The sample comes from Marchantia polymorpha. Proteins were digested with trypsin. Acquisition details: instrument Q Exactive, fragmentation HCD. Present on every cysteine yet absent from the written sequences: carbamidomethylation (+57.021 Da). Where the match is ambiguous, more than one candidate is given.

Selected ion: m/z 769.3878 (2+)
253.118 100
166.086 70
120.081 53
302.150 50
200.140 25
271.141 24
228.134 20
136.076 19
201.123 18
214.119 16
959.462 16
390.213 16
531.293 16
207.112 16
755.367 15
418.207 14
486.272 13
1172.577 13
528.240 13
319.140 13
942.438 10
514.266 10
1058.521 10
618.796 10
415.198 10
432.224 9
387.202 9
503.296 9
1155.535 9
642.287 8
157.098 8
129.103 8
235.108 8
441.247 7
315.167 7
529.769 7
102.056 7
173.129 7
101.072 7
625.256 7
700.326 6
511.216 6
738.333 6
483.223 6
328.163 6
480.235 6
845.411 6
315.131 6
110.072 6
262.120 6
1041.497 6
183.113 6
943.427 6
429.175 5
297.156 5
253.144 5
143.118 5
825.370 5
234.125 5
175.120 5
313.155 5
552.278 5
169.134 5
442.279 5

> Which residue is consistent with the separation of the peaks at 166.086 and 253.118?
The peaks are 87.032 apart, matching serine (S) with residue mass 87.032.

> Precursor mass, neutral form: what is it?
1536.761 Da, obtained as 2 × (m/z − 1.00728).

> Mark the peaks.
| m/z | ion |
|---|---|
| 166.086 | y_1 +F |
| 253.118 | y_2 +S |
| 157.098 | b_2 +VG |
| 271.141 | b_3 +N |
| 418.207 | b_4 +F |
| 531.293 | b_5 +L |
| 845.411 | b_8 +GEQ |
| 959.462 | b_9 +N |
| 1058.521 | b_10 +V |
| 1172.577 | b_11 +N |
| 235.108 | y_2-H2O |
| 514.266 | b_5-NH3 |
| 700.326 | b_7-NH3 |
| 942.438 | b_9-NH3 |
| 1041.497 | b_10-NH3 |
| 1155.535 | b_11-NH3 |
| 129.103 | a_2 |
| 390.213 | a_4 |
| 503.296 | a_5 |
| 173.129 | internal IS-CO |
| 183.113 | internal IS-H2O |
| 200.140 | internal NI-CO |
| 201.123 | internal IS |
| 214.119 | internal NV |
| 228.134 | internal NI |
| 234.125 | internal NF-CO |
| 262.120 | internal NF |
| 297.156 | internal NIS-H2O |
| 315.131 | internal GEQ |
| 315.167 | internal NIS |
| 319.140 | internal GNF |
| 328.163 | internal NVN |
| 429.175 | internal GEQN |
| 432.224 | internal GNFL |
| 441.247 | internal NVNI |
| 101.072 | Q immonium |
| 102.056 | E immonium |
| 120.081 | F immonium |

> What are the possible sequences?
VGNFLGEQNVNISF
Probability correct: 99%
Could also be: none